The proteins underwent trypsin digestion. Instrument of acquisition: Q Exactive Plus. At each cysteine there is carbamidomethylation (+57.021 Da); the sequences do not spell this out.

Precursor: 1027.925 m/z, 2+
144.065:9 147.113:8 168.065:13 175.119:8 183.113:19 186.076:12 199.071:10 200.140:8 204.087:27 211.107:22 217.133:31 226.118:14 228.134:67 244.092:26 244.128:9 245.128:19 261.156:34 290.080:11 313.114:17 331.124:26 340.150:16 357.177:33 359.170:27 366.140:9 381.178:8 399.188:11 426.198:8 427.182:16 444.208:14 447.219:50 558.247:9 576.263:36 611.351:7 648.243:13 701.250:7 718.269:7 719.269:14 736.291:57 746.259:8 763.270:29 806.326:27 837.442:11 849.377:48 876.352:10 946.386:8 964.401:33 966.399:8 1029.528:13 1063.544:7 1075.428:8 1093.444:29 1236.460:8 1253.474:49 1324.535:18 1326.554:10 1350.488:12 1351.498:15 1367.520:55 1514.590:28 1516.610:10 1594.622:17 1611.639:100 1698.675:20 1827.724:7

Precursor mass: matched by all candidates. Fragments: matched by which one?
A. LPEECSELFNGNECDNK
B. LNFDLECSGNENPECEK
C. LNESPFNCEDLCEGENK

C: LNESPFNCEDLCEGENK.

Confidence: near certain
Labelled peaks:
  1611.639 y13
  228.134 b2
  736.291 y6
  1367.520 y11
  447.219 y4
  1253.474 y10
  849.377 y7
  576.263 y5
  261.156 y2
  964.401 y8
  357.177 b3
  217.133 int PF-CO
  1093.444 y9
  763.270 int PFNCED
  1514.590 y12
  806.326 y13++
  359.170 int PFN
  244.092 int NE
  331.124 int NES
  211.107 b2-NH3
  1698.675 y14
  245.128 int PF
  1594.622 y13-NH3
  313.114 int NES-H2O
  427.182 b4-NH3
  340.150 b3-NH3
  1351.498 y11-NH3 isotope
  719.269 y6-NH3
  444.208 b4
  648.243 int PFNCE
  1350.488 y11-NH3
  290.080 int CE
  558.247 y5-H2O
  244.128 y2-NH3
  147.113 y1
  200.140 a2
  426.198 b4-H2O
  1075.428 y9-H2O
  946.386 y8-H2O
  1236.460 y10-NH3
  1827.724 y15